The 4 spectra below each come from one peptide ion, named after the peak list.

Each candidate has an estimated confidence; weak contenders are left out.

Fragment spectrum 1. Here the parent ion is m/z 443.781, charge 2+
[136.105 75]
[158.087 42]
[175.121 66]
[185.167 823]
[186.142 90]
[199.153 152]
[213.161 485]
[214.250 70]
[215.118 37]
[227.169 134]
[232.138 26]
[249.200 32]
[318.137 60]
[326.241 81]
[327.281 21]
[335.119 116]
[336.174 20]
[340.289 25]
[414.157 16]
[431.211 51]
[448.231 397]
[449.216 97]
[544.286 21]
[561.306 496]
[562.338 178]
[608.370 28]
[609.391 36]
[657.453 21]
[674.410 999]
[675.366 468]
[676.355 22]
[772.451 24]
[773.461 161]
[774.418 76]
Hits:
  IVILLCGR	90%
Source protein: Serine/threonine-protein kinase MRCK beta (CDC42BPB, Q9Y5S2); Taxon: Homo sapiens
Interpreted peaks:
175.12,y1
232.14,y2
448.23,y4
561.31,y5
674.41,y6
773.46,y7
213.16,b2
326.24,b3
158.09,y1-NH3
215.12,y2-NH3
431.21,y4-NH3
544.29,y5-NH3
185.17,a2

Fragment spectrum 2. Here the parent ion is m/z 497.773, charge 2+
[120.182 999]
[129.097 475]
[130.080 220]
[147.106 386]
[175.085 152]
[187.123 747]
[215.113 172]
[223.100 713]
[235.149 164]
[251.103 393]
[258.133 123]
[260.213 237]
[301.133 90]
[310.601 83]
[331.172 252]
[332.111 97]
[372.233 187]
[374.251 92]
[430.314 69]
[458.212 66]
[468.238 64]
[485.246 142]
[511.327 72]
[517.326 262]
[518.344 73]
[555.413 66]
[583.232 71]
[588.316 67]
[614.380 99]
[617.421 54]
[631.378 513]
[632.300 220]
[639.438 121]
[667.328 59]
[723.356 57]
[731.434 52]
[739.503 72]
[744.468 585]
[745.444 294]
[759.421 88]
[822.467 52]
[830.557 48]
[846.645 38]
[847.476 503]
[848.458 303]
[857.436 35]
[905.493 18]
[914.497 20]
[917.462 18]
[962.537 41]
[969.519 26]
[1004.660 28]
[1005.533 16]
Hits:
  FCINSVALK	90%
Source protein: Methionine-R-sulfoxide reductase B2, mitochondrial (MSRB2, Q9Y3D2); Taxon: Homo sapiens
Interpreted peaks:
430.31,y4
517.33,y5
631.38,y6
744.47,y7
847.48,y8
848.46,b8
614.38,y6-NH3
223.10,a2

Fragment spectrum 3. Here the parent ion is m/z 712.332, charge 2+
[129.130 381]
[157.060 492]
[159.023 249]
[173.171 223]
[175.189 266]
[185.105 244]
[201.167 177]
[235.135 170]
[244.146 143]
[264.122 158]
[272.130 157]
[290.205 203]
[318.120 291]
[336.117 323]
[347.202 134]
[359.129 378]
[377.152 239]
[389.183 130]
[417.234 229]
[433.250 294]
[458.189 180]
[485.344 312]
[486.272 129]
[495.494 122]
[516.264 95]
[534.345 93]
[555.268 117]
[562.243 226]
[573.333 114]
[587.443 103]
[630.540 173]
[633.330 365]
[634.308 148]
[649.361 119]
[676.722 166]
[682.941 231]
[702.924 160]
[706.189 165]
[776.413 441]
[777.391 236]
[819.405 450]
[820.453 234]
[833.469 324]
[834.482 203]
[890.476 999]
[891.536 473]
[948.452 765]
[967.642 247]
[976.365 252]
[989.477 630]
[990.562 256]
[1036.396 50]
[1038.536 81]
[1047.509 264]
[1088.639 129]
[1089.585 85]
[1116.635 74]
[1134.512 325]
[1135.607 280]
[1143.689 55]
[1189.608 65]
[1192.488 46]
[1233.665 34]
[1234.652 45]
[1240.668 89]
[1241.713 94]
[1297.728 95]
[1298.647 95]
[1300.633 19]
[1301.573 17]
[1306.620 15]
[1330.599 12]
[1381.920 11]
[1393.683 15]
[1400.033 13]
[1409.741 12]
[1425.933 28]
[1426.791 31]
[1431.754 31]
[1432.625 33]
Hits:
  SCVSVEWAEGGATK	90%
Source protein: Kinesin-like protein KIF2C (KIF2C, Q99661); Taxon: Homo sapiens
Interpreted peaks:
433.25,y5
633.33,y7
819.41,y8
948.45,y9
1047.51,y10
1134.51,y11
1233.67,y12
377.15,b4
359.13,b4-H2O
458.19,b5-H2O
389.18,int CVSV
1234.65,y12 iso1

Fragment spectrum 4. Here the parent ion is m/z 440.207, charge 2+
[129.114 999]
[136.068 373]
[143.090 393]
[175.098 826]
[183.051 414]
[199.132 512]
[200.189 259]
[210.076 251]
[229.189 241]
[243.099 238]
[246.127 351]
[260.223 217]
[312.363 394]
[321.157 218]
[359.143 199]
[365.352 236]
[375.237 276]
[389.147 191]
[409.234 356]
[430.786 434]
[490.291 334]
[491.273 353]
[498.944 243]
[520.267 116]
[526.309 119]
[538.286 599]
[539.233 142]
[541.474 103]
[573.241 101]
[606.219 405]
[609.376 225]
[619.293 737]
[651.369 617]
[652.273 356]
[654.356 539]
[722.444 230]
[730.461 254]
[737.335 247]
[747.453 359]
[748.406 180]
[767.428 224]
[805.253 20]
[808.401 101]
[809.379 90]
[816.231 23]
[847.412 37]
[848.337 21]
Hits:
  AAMDAVCAK	90%
Source protein: N-alpha-acetyltransferase 40 (NAA40, Q86UY6); Taxon: Homo sapiens
Interpreted peaks:
321.16,y3
491.27,y5
246.13,y5++
737.34,y7
808.40,y8
389.15,b4

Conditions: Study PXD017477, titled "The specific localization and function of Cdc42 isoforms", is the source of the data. Biological source: Homo sapiens. The study asks whether the two splice isoforms of CDC42, the ubiquitous (CDC42u) and the brain isoform (CDC42b), bind different partners. GFP-tagged constitutively active forms of each isoform, and a GFP-only control, were expressed in HEK cells and pulled down with GFP-Trap beads. Co-precipitated proteins were identified by LC-MS/MS with 4 replicates per condition. Proteins were proteolysed with trypsin. MS2 spectra: HCD, acquired on Orbitrap Fusion.